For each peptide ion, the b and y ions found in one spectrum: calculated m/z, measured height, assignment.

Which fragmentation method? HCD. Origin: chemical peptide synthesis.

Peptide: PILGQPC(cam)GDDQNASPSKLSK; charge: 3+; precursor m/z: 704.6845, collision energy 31
147.113   17.2 "y_1"
211.144   71.4 "b_2"
234.145   21.1 "y_2"
324.228   21.7 "b_3"
347.229   15.9 "y_3"
373.724   9.7 "y_7^2"
381.250   10.9 "b_4"
466.264   4.2 "y_9^2"
475.324   5.1 "y_4"
509.308   64.9 "b_5"
659.409   55.2 "y_6"
673.831   7.3 "y_13^2"
746.441   41.7 "y_7"
766.392   10.0 "b_7"
802.373   100.0 "y_15^2"
817.478   24.7 "y_8"
894.913   26.6 "y_17^2"
938.440   8.7 "b_9"
951.455   36.5 "y_18^2"
1007.997   7.5 "y_19^2"
1053.467   7.1 "b_10"
1059.579   9.1 "y_10"
1346.655   7.6 "y_13"
1603.738   7.4 "y_15"

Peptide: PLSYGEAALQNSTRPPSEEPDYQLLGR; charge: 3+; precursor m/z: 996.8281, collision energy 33
175.119   33.8 "y_1"
211.144   48.8 "b_2"
298.176   78.7 "b_3"
461.239   18.6 "b_4"
718.341   12.8 "b_7"
749.430   91.2 "y_6"
750.870   15.9 "y_13^2"
879.444   15.8 "y_15^2"
922.961   100.0 "y_16^2"
961.510   39.2 "y_8"
979.982   18.7 "y_17^2"
1044.011   41.3 "y_18^2"
1090.553   18.2 "y_9"
1100.553   25.4 "y_19^2"
1136.072   39.2 "y_20^2"
1171.590   23.8 "y_21^2"
1264.622   93.0 "y_23^2"
1346.154   39.4 "y_24^2"
1403.680   18.5 "y_12"
1500.733   27.6 "y_13"

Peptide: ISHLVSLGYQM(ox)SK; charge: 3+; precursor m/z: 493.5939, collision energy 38
147.113   36.0 "y_1"
201.123   25.3 "b_2"
234.145   18.2 "y_2"
336.655   7.1 "y_5^2"
338.182   100.0 "b_3"
381.180   30.7 "y_3"
451.266   42.7 "b_4"
509.239   23.4 "y_4"
550.335   18.2 "b_5"
637.367   31.3 "b_6"
672.302   15.6 "y_5"
729.324   28.4 "y_6"

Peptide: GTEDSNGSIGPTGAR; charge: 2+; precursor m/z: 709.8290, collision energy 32
159.076   8.7 "b_2"
175.119   15.9 "y_1"
303.178   10.1 "y_3"
403.146   7.0 "b_4"
501.278   21.9 "y_5"
558.299   100.0 "y_6"
671.383   31.2 "y_7"
758.416   18.0 "y_8"
815.437   47.5 "y_9"
929.480   28.6 "y_10"
1016.512   23.2 "y_11"
1131.539   21.7 "y_12"
1260.582   5.0 "y_13"

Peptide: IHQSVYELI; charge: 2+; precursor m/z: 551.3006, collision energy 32
132.102   47.6 "y_1"
245.186   39.4 "y_2"
251.150   21.5 "b_2"
364.690   3.7 "b_6^2"
379.209   21.2 "b_3"
466.241   16.7 "b_4"
565.309   40.8 "b_5"
728.373   37.6 "b_6"
857.415   100.0 "b_7"
970.499   14.7 "b_8"

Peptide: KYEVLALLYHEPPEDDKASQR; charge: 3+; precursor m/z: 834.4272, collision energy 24
175.119   2.5 "y_1"
292.166   10.7 "b_2"
421.208   2.9 "b_3"
520.277   5.1 "b_4"
523.249   2.4 "y_9^2"
571.775   100.0 "y_10^2"
589.342   7.7 "y_5"
615.848   13.7 "b_10^2"
633.361   5.0 "b_5"
636.297   3.6 "y_11^2"
680.369   53.7 "b_11^2"
704.369   5.6 "y_6"
704.826   11.6 "y_12^2"
728.895   2.3 "b_12^2"
786.358   13.8 "y_13^2"
817.482   5.5 "b_7"
841.943   2.6 "b_14^2"
842.900   9.5 "y_14^2"
899.442   9.7 "y_15^2"
899.457   9.7 "b_15^2"
930.566   6.1 "b_8"
934.961   20.5 "y_16^2"
956.970   4.9 "b_16^2"
991.503   12.5 "y_17^2"
1041.037   11.9 "y_18^2"
1093.629   8.2 "b_9"
1105.558   22.5 "y_19^2"
1142.544   47.4 "y_10"
1187.090   32.3 "y_20^2"
1230.688   2.7 "b_10"
1271.586   3.5 "y_11"
1359.731   16.8 "b_11"

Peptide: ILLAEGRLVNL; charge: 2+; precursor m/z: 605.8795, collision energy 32
132.102   2.9 "y_1"
227.175   66.3 "b_2"
246.145   8.5 "y_2"
340.259   11.2 "b_3"
345.213   0.4 "y_3"
377.235   1.3 "b_7^2"
411.297   2.1 "b_4"
433.777   0.8 "b_8^2"
436.253   0.4 "y_8^2"
492.795   1.2 "y_9^2"
540.332   1.9 "b_10^2"
540.339   1.9 "b_5"
614.398   1.7 "y_5"
671.420   26.3 "y_6"
753.462   3.2 "b_7"
800.462   38.8 "y_7"
866.546   5.1 "b_8"
871.500   80.0 "y_8"
965.614   13.8 "b_9"
984.584   100.0 "y_9"
1079.657   2.2 "b_10"
1097.668   12.2 "y_10"